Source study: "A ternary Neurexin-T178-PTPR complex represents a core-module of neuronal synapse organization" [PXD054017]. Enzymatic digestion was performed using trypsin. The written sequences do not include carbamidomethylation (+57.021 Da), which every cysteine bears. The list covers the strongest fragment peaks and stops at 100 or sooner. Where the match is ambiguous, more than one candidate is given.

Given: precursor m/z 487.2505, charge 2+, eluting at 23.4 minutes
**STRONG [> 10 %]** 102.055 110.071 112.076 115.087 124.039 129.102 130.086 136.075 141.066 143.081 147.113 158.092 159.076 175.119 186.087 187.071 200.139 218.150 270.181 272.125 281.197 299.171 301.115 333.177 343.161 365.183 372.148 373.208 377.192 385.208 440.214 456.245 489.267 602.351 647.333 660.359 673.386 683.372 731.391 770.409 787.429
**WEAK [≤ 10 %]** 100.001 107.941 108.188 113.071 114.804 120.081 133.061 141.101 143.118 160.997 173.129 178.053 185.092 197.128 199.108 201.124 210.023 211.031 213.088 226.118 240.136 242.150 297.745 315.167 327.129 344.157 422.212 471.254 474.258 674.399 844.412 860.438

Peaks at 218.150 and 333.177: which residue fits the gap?
The gap comes to 115.027. The residue that fits is aspartate (D), residue mass 115.027.

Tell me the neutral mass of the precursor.
972.486 Da; that is (m/z − 1.00728) times 2.

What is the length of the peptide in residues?
Peptide length = 9 residues.

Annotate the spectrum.
y1 (147.113); y2 (218.150); y3 (333.177); y4 (489.267); y5 (602.351); y6 (673.386); y7 (787.429); b2 (187.071); b3 (301.115); b4 (372.148); y1-H2O (129.102); y1-NH3 (130.086); y2-H2O (200.139); y2-NH3 (201.124); y3-H2O (315.167); y4-H2O (471.254); y7-NH3 (770.409); a2 (159.076); a4 (344.157); NA-CO internal (158.092); NA internal (186.087); LK(fo) internal (270.181); K(fo)D internal (272.125); NAL internal (299.171); K(fo)DA internal (343.161); LK(fo)D internal (385.208); ALK(fo)D internal (456.245); immonium E (102.055)

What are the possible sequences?
GENALK(fo)DAK
P(correct): 90%

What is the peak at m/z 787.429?
Ion: y7. m/z: 787.429. Corresponds to the last 7 residues (NALKDAK), charge 1+.

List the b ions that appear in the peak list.
b2, b3 and b4.